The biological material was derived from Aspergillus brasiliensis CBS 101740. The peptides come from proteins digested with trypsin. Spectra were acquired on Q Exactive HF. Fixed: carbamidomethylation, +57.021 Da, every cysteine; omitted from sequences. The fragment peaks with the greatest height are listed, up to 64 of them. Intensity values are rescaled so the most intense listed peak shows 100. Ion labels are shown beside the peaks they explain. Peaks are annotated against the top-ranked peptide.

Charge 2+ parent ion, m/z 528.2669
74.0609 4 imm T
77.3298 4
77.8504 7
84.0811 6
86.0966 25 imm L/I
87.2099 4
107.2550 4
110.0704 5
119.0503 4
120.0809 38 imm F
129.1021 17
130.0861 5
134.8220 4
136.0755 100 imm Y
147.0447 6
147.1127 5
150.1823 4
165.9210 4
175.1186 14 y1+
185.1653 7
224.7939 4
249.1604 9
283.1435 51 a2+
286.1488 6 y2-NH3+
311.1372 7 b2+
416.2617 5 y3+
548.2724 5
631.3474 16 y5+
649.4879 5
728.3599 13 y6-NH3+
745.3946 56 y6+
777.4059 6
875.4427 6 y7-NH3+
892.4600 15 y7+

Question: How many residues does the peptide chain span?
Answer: Length: 8 residues.

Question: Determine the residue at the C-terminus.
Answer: Arginine, R.

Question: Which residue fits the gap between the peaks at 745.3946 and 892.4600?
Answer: A difference of 147.0654 is observed; it matches phenylalanine (F), residue mass 147.0684.

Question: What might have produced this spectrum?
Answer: YFNTNIQR
Reliability: confident

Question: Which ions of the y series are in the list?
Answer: y1, y3, y5, y6 and y7.

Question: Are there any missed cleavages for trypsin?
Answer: None were missed.

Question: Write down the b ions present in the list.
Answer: b2.